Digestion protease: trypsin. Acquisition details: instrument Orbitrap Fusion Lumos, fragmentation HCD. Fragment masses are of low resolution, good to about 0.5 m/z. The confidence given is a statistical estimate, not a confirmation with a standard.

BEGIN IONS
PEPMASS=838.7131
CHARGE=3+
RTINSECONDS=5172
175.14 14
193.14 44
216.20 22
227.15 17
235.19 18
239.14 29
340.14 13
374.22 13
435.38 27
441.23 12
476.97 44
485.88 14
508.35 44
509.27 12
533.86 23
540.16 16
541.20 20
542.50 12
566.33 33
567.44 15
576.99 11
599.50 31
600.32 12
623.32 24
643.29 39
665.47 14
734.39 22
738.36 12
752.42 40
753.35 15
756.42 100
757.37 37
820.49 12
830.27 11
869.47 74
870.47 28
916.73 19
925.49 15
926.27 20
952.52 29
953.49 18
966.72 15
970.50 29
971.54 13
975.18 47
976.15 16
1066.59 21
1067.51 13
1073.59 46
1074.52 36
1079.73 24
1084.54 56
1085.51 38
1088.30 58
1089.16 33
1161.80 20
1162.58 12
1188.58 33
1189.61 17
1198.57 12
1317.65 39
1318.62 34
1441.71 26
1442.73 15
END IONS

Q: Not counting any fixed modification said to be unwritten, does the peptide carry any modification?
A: No, none to report.

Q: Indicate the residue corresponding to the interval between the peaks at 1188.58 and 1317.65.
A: With a residue mass of 129.04, glutamate (E) matches the gap of 129.07.

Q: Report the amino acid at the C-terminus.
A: S (serine).

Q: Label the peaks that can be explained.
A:
193.14: y2
340.14: y3
566.33: y5
665.47: y6
1073.59: y10
1188.58: y11
1317.65: y12
239.14: b2
441.23: b4
643.29: b6
756.42: b7
869.47: b8
435.38: b8²⁺
970.50: b9
485.88: b9²⁺
1084.54: b10
599.50: b11²⁺
1441.71: b13
925.49: b17²⁺
975.18: b18²⁺
1088.30: b20²⁺
1161.80: b21²⁺
175.14: y2-H2O
738.36: b7-H2O
952.52: b9-H2O
1066.59: b10-H2O
567.44: y5 iso1
757.37: b7 iso1
870.47: b8 iso1
953.49: b9-H2O iso1
971.54: b9 iso1
1074.52: y10 iso1
1085.51: b10 iso1
1189.61: y11 iso1
1318.62: y12 iso1
1442.73: b13 iso1

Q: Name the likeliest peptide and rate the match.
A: THSDSDILTNIEDPSSHVPEFSS (confident)